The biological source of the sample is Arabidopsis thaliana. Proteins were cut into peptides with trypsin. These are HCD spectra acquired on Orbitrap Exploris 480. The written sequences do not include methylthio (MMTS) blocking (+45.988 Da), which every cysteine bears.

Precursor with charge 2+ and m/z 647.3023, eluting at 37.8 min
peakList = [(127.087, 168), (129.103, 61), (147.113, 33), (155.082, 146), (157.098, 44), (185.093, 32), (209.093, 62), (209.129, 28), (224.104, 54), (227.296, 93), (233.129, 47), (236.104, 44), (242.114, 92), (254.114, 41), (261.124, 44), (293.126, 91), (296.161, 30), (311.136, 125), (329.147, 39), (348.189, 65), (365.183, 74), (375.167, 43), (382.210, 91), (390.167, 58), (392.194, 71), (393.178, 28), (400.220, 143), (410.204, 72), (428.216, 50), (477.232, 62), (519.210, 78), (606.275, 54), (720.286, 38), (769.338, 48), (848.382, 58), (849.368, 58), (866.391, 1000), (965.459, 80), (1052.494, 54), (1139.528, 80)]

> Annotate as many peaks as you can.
{"y1": 147.113, "y3": 348.189, "y4": 477.232, "y5": 606.275, "y6": 769.338, "y7": 866.391, "y8": 965.459, "y9": 1052.494, "y10": 1139.528, "b2": 155.082, "b3": 242.114, "b4": 329.147, "b5": 428.216, "y1-H2O": 129.103, "y7-H2O": 848.382, "y7-NH3": 849.368, "b3-H2O": 224.104, "b4-H2O": 311.136, "b5-H2O": 410.204, "a2": 127.087, "a5": 400.220, "int(PS-CO)": 157.098, "int(PS)": 185.093, "int(PY-CO)": 233.129, "int(PY)": 261.124, "int(PYE)": 390.167, "int(PYEE)": 519.210, "int(PYEESN)": 720.286}

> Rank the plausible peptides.
GPSSVPYEESNK, high